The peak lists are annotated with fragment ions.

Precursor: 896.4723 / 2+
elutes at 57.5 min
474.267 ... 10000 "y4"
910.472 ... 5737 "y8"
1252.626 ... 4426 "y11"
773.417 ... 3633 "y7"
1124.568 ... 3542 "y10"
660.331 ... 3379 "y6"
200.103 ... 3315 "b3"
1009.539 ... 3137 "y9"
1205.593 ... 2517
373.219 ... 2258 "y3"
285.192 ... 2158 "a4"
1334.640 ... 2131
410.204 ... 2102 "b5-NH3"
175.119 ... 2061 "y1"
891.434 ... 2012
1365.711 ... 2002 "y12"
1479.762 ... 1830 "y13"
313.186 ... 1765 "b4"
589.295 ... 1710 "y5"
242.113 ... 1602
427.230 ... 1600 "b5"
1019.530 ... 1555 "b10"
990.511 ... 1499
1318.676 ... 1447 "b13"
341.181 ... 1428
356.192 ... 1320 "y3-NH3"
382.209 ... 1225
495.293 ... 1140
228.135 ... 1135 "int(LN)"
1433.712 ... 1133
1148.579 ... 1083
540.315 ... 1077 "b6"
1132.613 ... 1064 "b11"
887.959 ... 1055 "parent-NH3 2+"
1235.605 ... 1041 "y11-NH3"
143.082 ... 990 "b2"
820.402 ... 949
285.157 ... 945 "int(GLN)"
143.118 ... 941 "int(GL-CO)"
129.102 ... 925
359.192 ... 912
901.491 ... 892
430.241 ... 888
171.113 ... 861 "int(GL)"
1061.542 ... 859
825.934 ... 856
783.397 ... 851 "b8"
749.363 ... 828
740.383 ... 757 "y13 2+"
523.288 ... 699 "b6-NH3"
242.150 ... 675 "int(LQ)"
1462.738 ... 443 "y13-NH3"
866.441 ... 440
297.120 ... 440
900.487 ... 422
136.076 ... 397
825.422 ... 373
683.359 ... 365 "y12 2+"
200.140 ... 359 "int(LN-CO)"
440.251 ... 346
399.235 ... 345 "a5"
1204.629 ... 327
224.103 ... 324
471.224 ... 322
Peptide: AAGLNLQDVHLADTPTR
Chance of being right: 0.99
Mods: none
Elemental formula: C76H126N24O26
Intensity explained: 73%
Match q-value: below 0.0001
Measured neutral mass: 1790.930 Da

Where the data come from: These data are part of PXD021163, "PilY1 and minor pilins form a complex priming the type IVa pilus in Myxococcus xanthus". Sample from Myxococcus xanthus DK 1622. Experimental condition: strain: DK1622 derivative. Proteins were subjected to digestion with trypsin. Note that the instrument was Q Exactive.